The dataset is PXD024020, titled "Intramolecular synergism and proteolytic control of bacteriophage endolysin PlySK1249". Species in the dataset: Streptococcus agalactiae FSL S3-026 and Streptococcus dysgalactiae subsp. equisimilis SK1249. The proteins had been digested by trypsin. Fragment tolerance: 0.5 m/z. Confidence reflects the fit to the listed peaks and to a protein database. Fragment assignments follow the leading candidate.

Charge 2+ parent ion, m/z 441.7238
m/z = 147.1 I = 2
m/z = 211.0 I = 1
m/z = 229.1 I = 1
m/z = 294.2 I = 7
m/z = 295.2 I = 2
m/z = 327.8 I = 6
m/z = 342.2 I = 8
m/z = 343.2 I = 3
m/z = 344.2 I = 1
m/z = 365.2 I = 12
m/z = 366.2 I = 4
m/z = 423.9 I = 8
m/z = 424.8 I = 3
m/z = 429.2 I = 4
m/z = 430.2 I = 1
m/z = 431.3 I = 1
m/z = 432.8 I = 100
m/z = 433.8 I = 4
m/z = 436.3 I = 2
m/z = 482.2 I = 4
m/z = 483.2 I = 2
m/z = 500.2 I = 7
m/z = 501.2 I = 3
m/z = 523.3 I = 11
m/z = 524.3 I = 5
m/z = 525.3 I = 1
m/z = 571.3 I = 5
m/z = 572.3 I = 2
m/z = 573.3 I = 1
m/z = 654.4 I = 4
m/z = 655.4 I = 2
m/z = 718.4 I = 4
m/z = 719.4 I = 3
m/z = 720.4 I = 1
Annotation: 147.1: y1+, 229.1: b2+, 294.2: y2+, 327.8: y6++, 342.2: b3-H2O+, 365.2: y3+, 366.2: y3+ 13C, 429.2: b4-H2O+, 430.2: b4-H2O+ 13C, 432.8: precursor-H2O++, 436.3: y4+, 500.2: b5-H2O+, 523.3: y5+, 524.3: y5+ 13C, 571.3: b6-H2O+, 654.4: y6+, 655.4: y6+ 13C, 718.4: b7-H2O+
Proposed peptide: EVMSAAFK
ID confidence: 0.99
Mods: none | Chemical formula: C39H63N9O12S | Mass error: +1.5 ppm | Explained intensity: 82% | Bond coverage: 6 of 7 | Neutral mass: 881.433 Da